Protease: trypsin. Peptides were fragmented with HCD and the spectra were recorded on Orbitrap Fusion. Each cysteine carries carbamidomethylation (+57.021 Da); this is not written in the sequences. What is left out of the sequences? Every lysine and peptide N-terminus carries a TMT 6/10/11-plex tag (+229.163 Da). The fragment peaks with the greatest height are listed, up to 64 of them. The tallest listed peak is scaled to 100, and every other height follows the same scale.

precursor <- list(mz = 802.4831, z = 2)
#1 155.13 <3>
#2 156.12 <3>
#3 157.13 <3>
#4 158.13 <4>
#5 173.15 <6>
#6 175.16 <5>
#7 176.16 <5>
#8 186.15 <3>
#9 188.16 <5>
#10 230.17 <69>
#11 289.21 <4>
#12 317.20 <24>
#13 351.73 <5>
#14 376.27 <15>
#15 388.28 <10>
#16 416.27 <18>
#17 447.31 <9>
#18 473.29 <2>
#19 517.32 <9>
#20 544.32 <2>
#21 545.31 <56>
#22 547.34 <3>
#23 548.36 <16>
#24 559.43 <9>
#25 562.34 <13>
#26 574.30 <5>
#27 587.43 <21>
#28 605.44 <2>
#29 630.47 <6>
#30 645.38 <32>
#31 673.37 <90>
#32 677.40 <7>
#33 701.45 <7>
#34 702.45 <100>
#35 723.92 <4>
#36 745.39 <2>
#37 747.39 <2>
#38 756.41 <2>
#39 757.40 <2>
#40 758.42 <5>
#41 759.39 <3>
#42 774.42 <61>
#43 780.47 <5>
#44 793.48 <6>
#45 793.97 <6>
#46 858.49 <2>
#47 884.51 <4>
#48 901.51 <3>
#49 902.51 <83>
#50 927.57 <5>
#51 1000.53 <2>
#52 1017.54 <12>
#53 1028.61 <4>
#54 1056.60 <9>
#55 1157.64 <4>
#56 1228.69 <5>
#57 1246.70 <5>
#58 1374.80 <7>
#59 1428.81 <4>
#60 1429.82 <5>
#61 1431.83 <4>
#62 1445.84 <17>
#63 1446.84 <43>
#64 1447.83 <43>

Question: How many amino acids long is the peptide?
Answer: Length: 8 residues.

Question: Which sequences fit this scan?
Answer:
  KDPQETAK [secure, 99%]

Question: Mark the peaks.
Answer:
702.45 → b2+
902.51 → y6+
230.17 → tag ion
587.43 → b1+
548.36 → y3+
376.27 → y1+
1017.54 → y7+
447.31 → y2+
1056.60 → b5+
559.43 → a1+
677.40 → y4+
793.97 → prec-NH3++
793.48 → prec-H2O++
927.57 → b4+
1228.69 → b7+
1157.64 → b6+
884.51 → y6-H2O+
1028.61 → a5+